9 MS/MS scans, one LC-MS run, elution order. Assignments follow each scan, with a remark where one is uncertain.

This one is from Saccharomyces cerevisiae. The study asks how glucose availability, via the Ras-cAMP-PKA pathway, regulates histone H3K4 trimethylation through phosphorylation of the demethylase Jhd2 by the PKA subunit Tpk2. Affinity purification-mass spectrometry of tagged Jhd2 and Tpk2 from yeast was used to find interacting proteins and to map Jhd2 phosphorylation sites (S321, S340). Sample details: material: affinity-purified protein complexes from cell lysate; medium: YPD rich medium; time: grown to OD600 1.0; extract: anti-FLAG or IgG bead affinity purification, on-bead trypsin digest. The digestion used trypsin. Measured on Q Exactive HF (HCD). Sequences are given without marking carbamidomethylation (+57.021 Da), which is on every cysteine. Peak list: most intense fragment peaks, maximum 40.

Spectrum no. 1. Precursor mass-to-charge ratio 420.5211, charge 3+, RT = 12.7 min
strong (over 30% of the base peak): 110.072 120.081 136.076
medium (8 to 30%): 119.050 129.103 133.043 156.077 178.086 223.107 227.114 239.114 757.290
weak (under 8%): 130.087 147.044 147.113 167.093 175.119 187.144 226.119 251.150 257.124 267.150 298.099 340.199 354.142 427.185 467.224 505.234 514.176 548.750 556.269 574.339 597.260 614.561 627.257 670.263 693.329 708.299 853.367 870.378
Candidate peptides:
- YSGVCHTDLHA: good, 95%
Measured neutral mass: 1258.541 Da
Specificity: one end was not made by the enzyme
Residues whose order the peaks leave open: G3-V4, T7-D8, H10-A11
Labelled peaks:
- 227.114: y2
- 340.199: y3
- 556.269: y5
- 693.329: y6
- 853.367: y7
- 427.185: y7(2+)
- 505.234: y9(2+)
- 548.750: y10(2+)
- 223.107: a2
- 239.114: int. HT
- 251.150: int. LH
- 298.099: int. CH
- 354.142: int. HTD
- 467.224: int. HTDL
- 514.176: int. CHTD
- 110.072: Imm-H
- 133.043: Imm-C(cam)
- 136.076: Imm-Y

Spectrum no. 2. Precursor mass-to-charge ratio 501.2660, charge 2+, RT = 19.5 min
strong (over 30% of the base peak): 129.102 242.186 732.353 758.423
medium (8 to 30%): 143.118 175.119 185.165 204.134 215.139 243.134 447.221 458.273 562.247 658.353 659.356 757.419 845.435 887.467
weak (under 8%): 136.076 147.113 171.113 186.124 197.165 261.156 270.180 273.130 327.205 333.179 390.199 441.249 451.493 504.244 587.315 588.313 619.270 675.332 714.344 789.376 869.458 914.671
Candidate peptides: unknown
Measured neutral mass: 1000.517 Da

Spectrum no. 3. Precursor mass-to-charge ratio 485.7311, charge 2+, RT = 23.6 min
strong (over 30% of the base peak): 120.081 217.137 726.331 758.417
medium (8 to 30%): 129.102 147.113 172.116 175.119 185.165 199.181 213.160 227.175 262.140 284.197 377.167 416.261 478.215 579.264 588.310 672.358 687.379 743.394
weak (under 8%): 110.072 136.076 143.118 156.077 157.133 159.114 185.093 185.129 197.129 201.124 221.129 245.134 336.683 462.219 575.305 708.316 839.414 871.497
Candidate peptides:
- MIFTTDDK: firm, 99%
Organism: Saccharomyces cerevisiae
Measured neutral mass: 969.448 Da
Specificity: one end was not made by the enzyme
Residues whose order the peaks leave open: none
Labelled peaks:
- 147.113: y1
- 262.140: y2
- 377.167: y3
- 478.215: y4
- 579.264: y5
- 726.331: y6
- 839.414: y7
- 245.134: b2
- 129.102: y1-H2O
- 708.316: y6-H2O
- 217.137: a2
- 120.081: Imm-F

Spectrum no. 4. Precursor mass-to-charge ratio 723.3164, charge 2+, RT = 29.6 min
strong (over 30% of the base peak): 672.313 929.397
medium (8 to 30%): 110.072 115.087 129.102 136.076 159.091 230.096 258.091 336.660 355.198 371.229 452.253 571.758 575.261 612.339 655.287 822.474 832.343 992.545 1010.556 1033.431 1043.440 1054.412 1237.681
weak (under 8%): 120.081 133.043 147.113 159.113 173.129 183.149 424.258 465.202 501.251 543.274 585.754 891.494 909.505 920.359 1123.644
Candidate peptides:
- YSGVCHTDLHAW: tentative, 50%
- something unlisted: tentative, 50%
Measured neutral mass: 1444.618 Da
Labelled peaks:
- 920.359: b8
- 1033.431: b9
- 585.754: b10(2+)
- 110.072: Imm-H
- 133.043: Imm-C(cam)
- 136.076: Imm-Y
- 159.091: Imm-W

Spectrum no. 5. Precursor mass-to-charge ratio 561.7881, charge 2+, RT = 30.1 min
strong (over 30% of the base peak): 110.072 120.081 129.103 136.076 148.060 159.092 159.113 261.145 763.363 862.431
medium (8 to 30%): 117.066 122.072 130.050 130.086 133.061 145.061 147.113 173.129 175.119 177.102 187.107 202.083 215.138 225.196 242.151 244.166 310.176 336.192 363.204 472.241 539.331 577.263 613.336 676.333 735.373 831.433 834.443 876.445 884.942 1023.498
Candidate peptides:
- VSGFKDEVLE: firm, 99%
Organism: Saccharomyces cerevisiae
Measured neutral mass: 1121.562 Da
Specificity: one end was not made by the enzyme
Residues whose order the peaks leave open: G3-E7
Labelled peaks:
- 148.060: y1
- 261.145: y2
- 1023.498: y9
- 187.107: b2
- 763.363: b7
- 862.431: b8
- 130.050: y1-H2O
- 159.113: a2
- 117.066: int. SG-CO
- 145.061: int. SG
- 472.241: int. KDEV
- 120.081: Imm-F

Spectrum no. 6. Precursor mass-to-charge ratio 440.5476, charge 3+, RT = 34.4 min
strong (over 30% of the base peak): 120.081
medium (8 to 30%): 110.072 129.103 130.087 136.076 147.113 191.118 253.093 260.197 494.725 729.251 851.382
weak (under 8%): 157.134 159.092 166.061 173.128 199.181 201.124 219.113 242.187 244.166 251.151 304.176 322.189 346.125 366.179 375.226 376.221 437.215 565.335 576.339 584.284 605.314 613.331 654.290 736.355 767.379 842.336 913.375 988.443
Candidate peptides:
- FAIHDMTEDLK: firm, 99%
Organism: Saccharomyces cerevisiae
Measured neutral mass: 1318.621 Da
Specificity: one end was not made by the enzyme
Residues whose order the peaks leave open: F1-A2, T7-E8
Labelled peaks:
- 147.113: y1
- 260.197: y2
- 375.226: y3
- 605.314: y5
- 736.355: y6
- 851.382: y7
- 988.443: y8
- 494.725: y8(2+)
- 219.113: b2
- 584.284: b5
- 129.103: y1-H2O
- 130.087: y1-NH3
- 242.187: y2-H2O
- 191.118: a2
- 251.151: int. IH
- 253.093: int. HD
- 322.189: int. AIH
- 346.125: int. TED
- 366.179: int. IHD
- 437.215: int. AIHD
- 110.072: Imm-H
- 120.081: Imm-F

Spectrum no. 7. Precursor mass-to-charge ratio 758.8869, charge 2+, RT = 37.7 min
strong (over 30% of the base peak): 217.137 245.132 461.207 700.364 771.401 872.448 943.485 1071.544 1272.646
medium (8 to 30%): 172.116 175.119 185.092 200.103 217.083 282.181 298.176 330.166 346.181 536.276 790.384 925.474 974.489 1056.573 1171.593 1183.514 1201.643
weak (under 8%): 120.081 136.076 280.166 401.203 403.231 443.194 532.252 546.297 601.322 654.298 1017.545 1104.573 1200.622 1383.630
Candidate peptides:
- MITDIATAPAEIDR: firm, 99%
Organism: Saccharomyces cerevisiae
Measured neutral mass: 1515.759 Da
Specificity: one end was not made by the enzyme
Residues whose order the peaks leave open: M1-I2, P9-E11, I12-D13
Labelled peaks:
- 175.119: y1
- 403.231: y3
- 700.364: y6
- 771.401: y7
- 872.448: y8
- 943.485: y9
- 1056.573: y10
- 1171.593: y11
- 1272.646: y12
- 245.132: b2
- 346.181: b3
- 461.207: b4
- 925.474: y9-H2O
- 443.194: b4-H2O
- 217.137: a2
- 217.083: int. TD
- 330.166: int. ITD
- 401.203: int. TDIA

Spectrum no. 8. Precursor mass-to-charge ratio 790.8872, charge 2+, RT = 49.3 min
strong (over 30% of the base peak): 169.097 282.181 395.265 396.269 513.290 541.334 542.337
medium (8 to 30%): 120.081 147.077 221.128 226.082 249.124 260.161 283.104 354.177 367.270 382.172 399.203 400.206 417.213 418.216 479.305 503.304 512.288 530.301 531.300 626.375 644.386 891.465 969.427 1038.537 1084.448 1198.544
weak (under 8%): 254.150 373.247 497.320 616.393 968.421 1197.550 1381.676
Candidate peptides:
- AQDEVFSLAFSPNR: tentative, 60%
- something unlisted: tentative, 40%
Measured neutral mass: 1579.760 Da
Labelled peaks:
- 891.465: y8
- 1038.537: y9
- 1381.676: y12
- 120.081: Imm-F

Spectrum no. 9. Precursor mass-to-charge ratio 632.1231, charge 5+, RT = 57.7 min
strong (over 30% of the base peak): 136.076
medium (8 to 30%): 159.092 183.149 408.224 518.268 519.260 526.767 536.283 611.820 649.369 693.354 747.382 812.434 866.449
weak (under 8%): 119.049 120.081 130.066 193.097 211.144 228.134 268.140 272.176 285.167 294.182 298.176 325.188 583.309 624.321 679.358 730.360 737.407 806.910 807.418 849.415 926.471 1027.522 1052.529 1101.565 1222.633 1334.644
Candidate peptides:
- QRPGQGLEWIGYINPGNGYINYNEKFK isolated at M+1: fair, 80%
- QRPGQGLEWIGYINPGN(deam)GYINYNEKFK: speculative, 5%
- something unlisted: speculative, 15%
The 1 Da shift has two readings: isotope or deamidation.
Measured neutral mass: 3155.579 Da (M+1 peak)
Labelled peaks, taking the likeliest candidate:
- 294.182: y2
- 285.167: b2
- 624.321: b6
- 737.407: b7
- 866.449: b8
- 1052.529: b9
- 526.767: b9(2+)
- 583.309: b10(2+)
- 1222.633: b11
- 611.820: b11(2+)
- 693.354: b12(2+)
- 806.910: b14(2+)
- 268.140: b2-NH3
- 849.415: b8-NH3
- 228.134: int. IN
- 325.188: int. INP
- 519.260: int. NEKF
- 120.081: Imm-F
- 136.076: Imm-Y
- 159.092: Imm-W
- 807.418: b14(2+)+i